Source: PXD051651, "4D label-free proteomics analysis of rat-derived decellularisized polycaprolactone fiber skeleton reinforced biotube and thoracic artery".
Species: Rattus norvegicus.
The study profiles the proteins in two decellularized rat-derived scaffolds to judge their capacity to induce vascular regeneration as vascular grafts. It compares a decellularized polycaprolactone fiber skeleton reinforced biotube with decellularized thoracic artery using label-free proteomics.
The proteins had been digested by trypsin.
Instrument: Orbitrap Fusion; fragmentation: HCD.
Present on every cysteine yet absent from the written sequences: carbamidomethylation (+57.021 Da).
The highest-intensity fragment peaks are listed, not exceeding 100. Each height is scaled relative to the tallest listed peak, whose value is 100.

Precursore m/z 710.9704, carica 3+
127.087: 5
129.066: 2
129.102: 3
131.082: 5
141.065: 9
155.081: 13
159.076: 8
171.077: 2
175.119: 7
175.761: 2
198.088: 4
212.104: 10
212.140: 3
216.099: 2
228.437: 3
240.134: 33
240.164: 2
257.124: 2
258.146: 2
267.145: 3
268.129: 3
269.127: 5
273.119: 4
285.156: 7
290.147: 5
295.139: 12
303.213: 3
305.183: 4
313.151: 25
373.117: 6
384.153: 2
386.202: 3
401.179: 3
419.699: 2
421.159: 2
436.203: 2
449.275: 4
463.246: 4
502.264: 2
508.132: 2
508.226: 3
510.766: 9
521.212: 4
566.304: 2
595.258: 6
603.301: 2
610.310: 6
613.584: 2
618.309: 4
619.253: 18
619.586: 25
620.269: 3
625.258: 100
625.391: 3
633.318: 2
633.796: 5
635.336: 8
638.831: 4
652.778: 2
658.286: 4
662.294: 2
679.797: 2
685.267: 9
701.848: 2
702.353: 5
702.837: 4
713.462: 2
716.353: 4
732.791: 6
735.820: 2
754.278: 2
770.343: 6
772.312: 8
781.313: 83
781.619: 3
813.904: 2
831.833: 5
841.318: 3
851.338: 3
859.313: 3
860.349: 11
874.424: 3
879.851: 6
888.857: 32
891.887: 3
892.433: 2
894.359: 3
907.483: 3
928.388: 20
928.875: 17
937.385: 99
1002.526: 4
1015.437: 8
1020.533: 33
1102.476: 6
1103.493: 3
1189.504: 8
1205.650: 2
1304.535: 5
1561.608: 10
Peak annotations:
- 175.12: y1
- 303.21: y2
- 463.25: y3
- 610.31: y4
- 770.34: y5
- 436.20: y6^2+
- 1015.44: y8
- 508.23: y8^2+
- 1102.48: y9
- 1189.50: y10
- 595.26: y10^2+
- 1304.54: y11
- 652.78: y11^2+
- 732.79: y12^2+
- 1561.61: y13
- 781.31: y13^2+
- 831.83: y14^2+
- 860.35: y15^2+
- 888.86: y16^2+
- 937.39: y17^2+
- 625.26: y17^3+
- 658.29: y18^3+
- 159.08: b2
- 258.15: b3
- 772.31: y13-H2O^2+
- 851.34: y15-H2O^2+
- 879.85: y16-H2O^2+
- 928.39: y17-H2O^2+
- 928.88: y17-NH3^2+
- 141.07: b2-H2O
- 240.13: b3-H2O
- 131.08: a2
- 127.09: internal PG-CO
- 155.08: internal PG
- 198.09: internal GGT-H2O
- 212.10: internal PGG
- 216.10: internal GGT
- 313.15: internal PGGT
- 373.12: internal PCD
Candidate sequences: {"GTVPGGTPCDSSSGTCFCKR": "near certain, 99%"}
Theoretical neutral mass: 2129.8929 Da
Error: -1.6 ppm
Backbone bonds with an ion: 17 of 19
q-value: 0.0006
Protein match: Laminin subunit beta-2 (Lamb2, P15800)
Location: 479-498
Residues the ladder does not order: G1-T2, S13-G14